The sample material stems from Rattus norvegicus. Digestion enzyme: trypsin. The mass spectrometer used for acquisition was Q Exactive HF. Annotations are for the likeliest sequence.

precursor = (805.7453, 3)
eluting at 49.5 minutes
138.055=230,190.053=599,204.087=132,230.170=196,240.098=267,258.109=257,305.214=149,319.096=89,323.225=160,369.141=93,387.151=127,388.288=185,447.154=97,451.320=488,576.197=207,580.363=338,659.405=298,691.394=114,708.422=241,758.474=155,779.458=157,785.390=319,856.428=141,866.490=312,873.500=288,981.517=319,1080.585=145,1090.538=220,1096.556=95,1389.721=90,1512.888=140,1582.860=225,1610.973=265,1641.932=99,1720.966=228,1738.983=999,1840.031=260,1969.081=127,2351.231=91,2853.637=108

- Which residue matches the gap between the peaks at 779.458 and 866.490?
  With a residue mass of 87.032, serine (S) matches the gap of 87.032.

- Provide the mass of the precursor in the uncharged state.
  2414.214 Da, calculated as (m/z − 1.00728) × 3.

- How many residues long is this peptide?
  15 residues.

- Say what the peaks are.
  y1 at 451.320; y2 at 580.363; y3 at 708.422; y4 at 779.458; y5 at 866.490; y6 at 981.517; y7 at 1080.585; y8 at 1512.888; y9 at 1641.932; y10 at 1738.983; y11 at 1840.031; y12 at 1969.081; b1 at 190.053; b2 at 319.096; b3 at 447.154; b4 at 576.197; y3-NH3 at 691.394; y10-H2O at 1720.966; int. EQ-H2O at 240.098; int. EQ at 258.109; int. EQE-H2O at 369.141; int. EQE at 387.151; int. PEK(+304.21) at 659.405; int. PEK(+304.21)V at 758.474; int. PEK(+304.21)VD at 873.500; cleaved tag at 305.214

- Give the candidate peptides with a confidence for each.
  * (+42.01)-M(+15.99)EQETPEK(+304.21)VDSAQEK(+304.21) (prob. 0.99)